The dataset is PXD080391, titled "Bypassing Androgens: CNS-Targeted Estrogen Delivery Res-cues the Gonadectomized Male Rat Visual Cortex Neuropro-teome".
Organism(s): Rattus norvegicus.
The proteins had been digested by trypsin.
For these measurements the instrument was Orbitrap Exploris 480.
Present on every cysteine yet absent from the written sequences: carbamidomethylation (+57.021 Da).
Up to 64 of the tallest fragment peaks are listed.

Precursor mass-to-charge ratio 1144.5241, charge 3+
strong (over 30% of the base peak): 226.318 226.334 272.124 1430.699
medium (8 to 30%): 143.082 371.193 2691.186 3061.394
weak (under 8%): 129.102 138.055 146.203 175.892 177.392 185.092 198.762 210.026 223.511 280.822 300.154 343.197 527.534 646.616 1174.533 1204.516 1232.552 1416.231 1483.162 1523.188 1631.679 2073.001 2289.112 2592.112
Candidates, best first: {"AAEVPSSVVEDCDNVVTGGDPFYDRFPWFR": "high, 90%"}
Monoisotopic mass: 3430.5565 Da
Precursor error: -1.7 ppm
Bonds covered: 8 of 29
Protein match: Kinesin-like protein KIF1A (Kif1a, F1M4A4)
Position in protein: 828-857
Precursor neutral mass: 3430.550 Da
Order not shown by the fragments: P5-V8, E10-D11, C12-D13, N14-D20, P21-R30
Peak assignments: 1430.699 y10, 2073.001 y17, 1174.533 y19++, 2592.112 y21, 2691.186 y22, 3061.394 y26, 143.082 b2, 272.124 b3, 371.193 b4, 343.197 a4, 300.154 int(AEV)